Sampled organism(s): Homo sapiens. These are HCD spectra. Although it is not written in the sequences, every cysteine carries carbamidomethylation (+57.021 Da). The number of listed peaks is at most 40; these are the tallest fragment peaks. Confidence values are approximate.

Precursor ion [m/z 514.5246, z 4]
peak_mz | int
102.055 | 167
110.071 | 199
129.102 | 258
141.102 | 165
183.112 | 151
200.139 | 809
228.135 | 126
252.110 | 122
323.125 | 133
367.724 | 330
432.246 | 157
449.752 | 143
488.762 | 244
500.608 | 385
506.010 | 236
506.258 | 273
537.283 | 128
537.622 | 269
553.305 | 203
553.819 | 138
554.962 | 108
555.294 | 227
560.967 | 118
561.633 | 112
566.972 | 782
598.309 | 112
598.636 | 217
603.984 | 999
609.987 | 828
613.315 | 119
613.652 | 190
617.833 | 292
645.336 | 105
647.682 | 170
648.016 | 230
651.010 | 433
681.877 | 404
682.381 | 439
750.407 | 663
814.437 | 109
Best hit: NLEAQHKELEEKRRQF - 99%
Modified residues: none
Molecular formula: C88H143N29O28
Mass error: +1.7 ppm
Intensity explained: 56%
Bonds covered: 10 of 15
From protein: Septin-7 (SEPTIN7, Q16181)
Measured neutral mass: 2054.069 Da
Matched peaks: 609.987 -> y14³⁺, 200.139 -> a2, 566.972 -> y13³⁺, 750.407 -> y11²⁺, 682.381 -> y10²⁺ iso1, 681.877 -> y10²⁺, 500.608 -> y11³⁺, 367.724 -> y5²⁺, 617.833 -> y9²⁺, 648.016 -> y15³⁺ iso1, 553.305 -> y8²⁺, 110.071 -> imm(H), 647.682 -> y15³⁺, 102.055 -> imm(E), 432.246 -> y6²⁺, 228.135 -> b2, 814.437 -> y12²⁺